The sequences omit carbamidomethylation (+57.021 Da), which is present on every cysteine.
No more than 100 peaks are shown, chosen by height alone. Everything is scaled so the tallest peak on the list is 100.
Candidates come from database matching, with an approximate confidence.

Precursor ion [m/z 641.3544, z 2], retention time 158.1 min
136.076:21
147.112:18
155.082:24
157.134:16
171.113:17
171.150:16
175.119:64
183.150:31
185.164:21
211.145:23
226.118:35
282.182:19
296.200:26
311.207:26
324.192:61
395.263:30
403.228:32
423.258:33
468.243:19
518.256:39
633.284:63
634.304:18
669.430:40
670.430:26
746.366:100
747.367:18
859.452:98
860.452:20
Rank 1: (-17.03)-QLVVLIDDLDR, secure
Modified residues: cyclisation to pyroglutamate on the N-terminus
Theoretical neutral mass: 1280.6976 Da
Error: -2.6 ppm
Bonds covered: 7 of 10
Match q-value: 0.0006
Protein: KAP P-loop (Rmet_1472, Q1LNC1)
Species: Cupriavidus metallidurans
Precursor neutral mass: 1280.694 Da
Annotated peaks: 746.37 y6; 859.45 y7; 175.12 y1; 633.28 y5; 324.19 b3; 518.26 y4; 423.26 b4; 403.23 y3; 395.26 a4; 296.20 a3; 860.45 y7 13C; 747.37 y6 13C

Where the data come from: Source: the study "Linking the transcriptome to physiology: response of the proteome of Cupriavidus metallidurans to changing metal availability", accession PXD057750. Sampled organism(s): Cupriavidus metallidurans CH34. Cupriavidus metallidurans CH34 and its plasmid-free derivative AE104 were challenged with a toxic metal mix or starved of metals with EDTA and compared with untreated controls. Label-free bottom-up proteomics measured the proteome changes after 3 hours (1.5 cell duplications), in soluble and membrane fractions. Sample details: medium: Tris-buffered mineral salt medium with sodium gluconate. The proteins were cleaved with trypsin. The spectra come from Orbitrap Exploris 480, and fragmentation was by HCD.